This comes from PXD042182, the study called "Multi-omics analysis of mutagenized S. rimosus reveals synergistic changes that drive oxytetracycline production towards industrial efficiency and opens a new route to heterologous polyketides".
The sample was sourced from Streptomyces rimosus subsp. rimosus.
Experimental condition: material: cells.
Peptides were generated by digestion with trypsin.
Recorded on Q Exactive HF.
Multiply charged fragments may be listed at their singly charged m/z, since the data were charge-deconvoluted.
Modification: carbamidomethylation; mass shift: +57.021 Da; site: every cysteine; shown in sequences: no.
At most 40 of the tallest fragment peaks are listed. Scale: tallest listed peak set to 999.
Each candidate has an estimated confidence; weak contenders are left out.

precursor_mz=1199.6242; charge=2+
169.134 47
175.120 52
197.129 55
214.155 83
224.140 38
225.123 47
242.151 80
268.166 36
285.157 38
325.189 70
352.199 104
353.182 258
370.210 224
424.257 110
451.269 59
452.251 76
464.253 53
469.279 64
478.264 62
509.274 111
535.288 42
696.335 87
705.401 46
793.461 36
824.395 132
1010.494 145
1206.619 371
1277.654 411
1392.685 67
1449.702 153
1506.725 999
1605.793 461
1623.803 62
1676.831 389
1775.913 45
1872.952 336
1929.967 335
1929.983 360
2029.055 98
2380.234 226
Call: QIQVGPVAVGGDAPVSVQSMTTTR
ID confidence: 0.99
Modifications: none; Molecular formula: C101H172N30O35S; Precursor mass error: +0.7 ppm; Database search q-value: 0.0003; Protein: 4-hydroxy-3-methylbut-2-en-1-yl diphosphate synthase (flavodoxin) (ispG2, A0ABY3YYD4); Residues: 23-46; Precursor neutral mass: 2397.234 Da; Residues whose order the peaks leave open: Q1-I2, P14-V15, S16-V17, S19-M20
Fragment assignments: 169.13 -> int PV-CO; 175.12 -> y1; 197.13 -> int PV; 214.16 -> a2; 224.14 -> b2-H2O; 225.12 -> b2-NH3; 242.15 -> b2; 268.17 -> int PVA; 285.16 -> int QVG; 325.19 -> int GPVA; 352.20 -> b3-H2O; 353.18 -> b3-NH3; 370.21 -> b3; 424.26 -> int PVAVG; 451.27 -> b4-H2O; 452.25 -> b4-NH3; 469.28 -> b4; 478.26 -> y4; 509.27 -> b5-NH3; 696.34 -> y6; 705.40 -> b7-NH3; 793.46 -> b8; 824.40 -> y7; 1010.49 -> y9; 1206.62 -> y11; 1277.65 -> y12; 1392.69 -> y13; 1449.70 -> y14; 1506.73 -> y15; 1605.79 -> y16; 1676.83 -> y17; 1775.91 -> y18; 1872.95 -> y19; 1929.97 -> y20; 2029.06 -> y21